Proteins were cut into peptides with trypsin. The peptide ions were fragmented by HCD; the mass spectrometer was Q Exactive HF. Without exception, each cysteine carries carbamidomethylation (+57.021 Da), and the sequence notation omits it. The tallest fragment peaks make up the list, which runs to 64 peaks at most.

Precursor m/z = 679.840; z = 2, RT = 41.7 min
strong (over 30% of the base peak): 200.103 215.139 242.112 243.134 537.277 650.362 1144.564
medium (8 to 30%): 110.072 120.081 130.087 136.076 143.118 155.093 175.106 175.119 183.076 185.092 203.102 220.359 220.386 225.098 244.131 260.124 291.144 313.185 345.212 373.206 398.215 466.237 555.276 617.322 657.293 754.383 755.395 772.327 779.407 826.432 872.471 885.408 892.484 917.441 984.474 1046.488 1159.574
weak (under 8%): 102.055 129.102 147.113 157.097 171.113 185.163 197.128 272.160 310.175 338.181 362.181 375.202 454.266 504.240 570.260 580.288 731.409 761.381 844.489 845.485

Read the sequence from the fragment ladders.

The precursor at m/z 679.840, charge 2+, has a neutral mass of 1357.665 Da.

y ions in order from the C-terminus, measured from water plus a proton (19.018):
y1 175.119: +156.101 = R
y3 375.202: +200.083 = tentatively A + E, order unknown
y4 504.240: +129.038 = E
y5 617.322: +113.082 = L/I
y6 754.383: +137.061 = H
y7 917.441: +163.058 = Y
y8 1046.488: +129.047 = E
y9 1159.574: +113.086 = L/I
Delta mass, final y ion to intact peptide (MH+): 199.10 = tentatively A + Q, order unknown

The b series goes from the N-terminus, and its starting value is a proton (1.007):
b2 200.103: +199.096 = tentatively A + Q, order unknown
b3 313.185: +113.082 = L/I
b(n) 984.474: +671.289 = residues not identified by this step
Delta mass, final b ion to full peptide (MH+ minus water): 356.19 = residues not identified by this step

That gives (199.096 Da)LEYHLE(200.083 Da)R; these steps do not settle the rest. Read L as L or I.

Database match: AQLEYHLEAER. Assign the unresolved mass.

AQ weighs 199.096, for the gap of 199.096.
AE weighs 200.080, for the gap of 200.083.
Whole peptide: calculated 1357.663 Da, measured 1357.665.

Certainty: very high
Peak labels: 175.119 is y1, 375.202 is y3, 504.240 is y4, 617.322 is y5, 754.383 is y6, 917.441 is y7, 1046.488 is y8, 1159.574 is y9, 580.288 is y9 2+, 200.103 is b2, 313.185 is b3, 984.474 is b8, 183.076 is b2-NH3, 102.055 is imm(E), 110.072 is imm(H), 136.076 is imm(Y)